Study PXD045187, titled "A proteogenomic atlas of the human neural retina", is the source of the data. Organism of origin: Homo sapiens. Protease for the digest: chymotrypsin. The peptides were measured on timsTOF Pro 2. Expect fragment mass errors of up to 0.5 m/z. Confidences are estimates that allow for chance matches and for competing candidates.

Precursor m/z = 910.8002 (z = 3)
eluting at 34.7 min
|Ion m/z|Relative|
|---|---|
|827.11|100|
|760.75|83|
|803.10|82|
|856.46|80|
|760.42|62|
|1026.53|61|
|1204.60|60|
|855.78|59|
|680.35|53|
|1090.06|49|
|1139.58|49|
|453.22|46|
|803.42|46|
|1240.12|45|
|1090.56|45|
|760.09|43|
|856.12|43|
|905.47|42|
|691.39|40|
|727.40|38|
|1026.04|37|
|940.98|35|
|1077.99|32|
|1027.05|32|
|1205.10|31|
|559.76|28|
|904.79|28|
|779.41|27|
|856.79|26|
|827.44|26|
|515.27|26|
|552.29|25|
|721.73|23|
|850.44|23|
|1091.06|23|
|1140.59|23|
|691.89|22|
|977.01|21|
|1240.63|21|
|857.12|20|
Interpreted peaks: 453.22 is y4 | 552.29 is y5 | 680.35 is y7 | 691.39 is b12++ | 727.40 is b21+++ | 760.42 is b22+++ | 779.41 is y8 | 803.42 is b23+++ | 850.44 is y9 | 856.12 is b25+++ | 904.79 is precursor-H2O+++ | 940.98 is b17++ | 1026.53 is b19++ | 1090.06 is b21++ | 1139.58 is b22++ | 1204.60 is b23++ | 1240.12 is b24++
Possible peptides:
1) EELRRLAPITSDPTEATAVGAVEASF (very likely)
Modifications: none
Calculated monoisotopic mass: 2729.3872 Da
Error: -3.1 ppm
Share of listed intensity explained: 44%
Backbone bonds with an ion: 9 of 25
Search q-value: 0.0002
Protein match: Pyruvate kinase PKM (PKM, P14618)
Position in protein: 396-421
Taxon: Homo sapiens
Observed mass: 2729.379 Da
Order taken from the database: E1-D12, P13-T17, G20-A21